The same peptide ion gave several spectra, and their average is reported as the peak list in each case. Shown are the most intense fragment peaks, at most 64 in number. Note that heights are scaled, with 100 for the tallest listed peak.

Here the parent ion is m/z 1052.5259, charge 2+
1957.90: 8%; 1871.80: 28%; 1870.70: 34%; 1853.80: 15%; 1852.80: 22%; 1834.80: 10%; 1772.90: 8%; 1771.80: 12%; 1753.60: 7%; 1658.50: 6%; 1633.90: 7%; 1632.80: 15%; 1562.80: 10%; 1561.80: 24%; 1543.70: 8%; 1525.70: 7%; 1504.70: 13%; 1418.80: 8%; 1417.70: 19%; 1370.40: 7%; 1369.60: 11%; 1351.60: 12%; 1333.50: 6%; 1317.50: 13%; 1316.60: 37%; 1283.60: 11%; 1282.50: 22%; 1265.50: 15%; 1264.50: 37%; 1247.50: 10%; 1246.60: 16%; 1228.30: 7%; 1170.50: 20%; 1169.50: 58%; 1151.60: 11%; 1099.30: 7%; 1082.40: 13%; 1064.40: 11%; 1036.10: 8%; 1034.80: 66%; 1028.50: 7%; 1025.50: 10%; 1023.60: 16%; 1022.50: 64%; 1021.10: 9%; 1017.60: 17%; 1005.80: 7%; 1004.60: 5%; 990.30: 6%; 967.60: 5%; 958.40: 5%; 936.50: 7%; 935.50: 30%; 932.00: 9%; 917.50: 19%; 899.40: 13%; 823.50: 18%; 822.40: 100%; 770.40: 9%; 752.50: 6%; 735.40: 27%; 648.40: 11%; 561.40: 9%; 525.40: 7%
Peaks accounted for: b(6)-H2O at 525.40 | y(5) at 561.40 | y(6) at 648.40 | y(7) at 735.40 | b(9)-H2O at 770.40 | y(8) at 822.40 | y(8) 13C at 823.50 | y(9)-H2O or b(10)-H2O at 917.50 | y(18)^2 at 932.00 | y(9) at 935.50 | y(9) 13C at 936.50 | y(19)-H2O^2 at 958.40 | y(19)^2 at 967.60 | y(10)-H2O at 1004.60 | y(10) at 1022.50 | y(10) 13C at 1023.60 | b(11)-H2O at 1064.40 | b(11) at 1082.40 | y(11)-H2O or b(12)-H2O at 1151.60 | y(11) or b(12) at 1169.50 | b(13)-H2O at 1264.50 | b(13)-H2O 13C at 1265.50 | b(13) at 1282.50 | b(13) 13C at 1283.60 | y(12) at 1316.60 | y(12) 13C at 1317.50 | b(14)-H2O at 1351.60 | b(14) at 1369.60 | b(14) 13C at 1370.40 | y(13) at 1417.70 | y(13) 13C at 1418.80 | y(14) at 1504.70 | b(16)-H2O at 1525.70 | b(16) at 1543.70 | y(15) at 1561.80 | y(15) 13C at 1562.80 | y(16) at 1632.80 | y(16) 13C at 1633.90 | b(18) at 1771.80 | b(18) 13C at 1772.90 | b(19)-H2O at 1852.80 | b(19)-H2O 13C at 1853.80 | b(19) at 1870.70 | b(19) 13C at 1871.80 | b(20) at 1957.90
Rank 1: AVATEAGSTFFSISSSDLVSK (99%)
Explained intensity: 78%
From protein: Suppressor protein of bem1/bed5 double mutants (vps4, Q09803)
Residues: 181-201
Organism: Schizosaccharomyces pombe
Order not fixed by the main ion series: A1-V2, T4-E5, D17-L18

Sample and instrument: Source organism: Schizosaccharomyces pombe. Peptide fragmentation: CID. Fragment tolerance: 0.5 m/z.